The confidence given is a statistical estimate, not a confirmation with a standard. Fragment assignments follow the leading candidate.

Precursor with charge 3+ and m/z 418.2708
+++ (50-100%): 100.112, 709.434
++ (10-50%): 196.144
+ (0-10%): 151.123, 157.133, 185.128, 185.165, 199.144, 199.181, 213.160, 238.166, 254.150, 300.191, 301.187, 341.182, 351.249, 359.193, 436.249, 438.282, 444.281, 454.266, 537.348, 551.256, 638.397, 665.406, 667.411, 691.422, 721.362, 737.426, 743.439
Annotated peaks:
a(2): 185.165
y(7): 743.439
y(3): 301.187
b(2): 213.160
Sequence: LVALITNVKPGK
Certainty: good
PTMs: none; Mass error: -0.7 ppm; Intensity explained: 3%; Bond coverage: 3 of 11; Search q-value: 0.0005; Measured neutral mass: 1251.791 Da; Order not shown by the fragments: L1-V2, A3-I5, T6-K9, P10-K12

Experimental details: Derived from Arabidopsis thaliana. Recorded for this sample: material: seedlings; time: 1 week old; genotype: wild type; treatment: GFP-Trap pull-down; extract: GFP-Trap immunoprecipitate, on-bead digest. Protease: trypsin. Setup: Orbitrap Eclipse, HCD.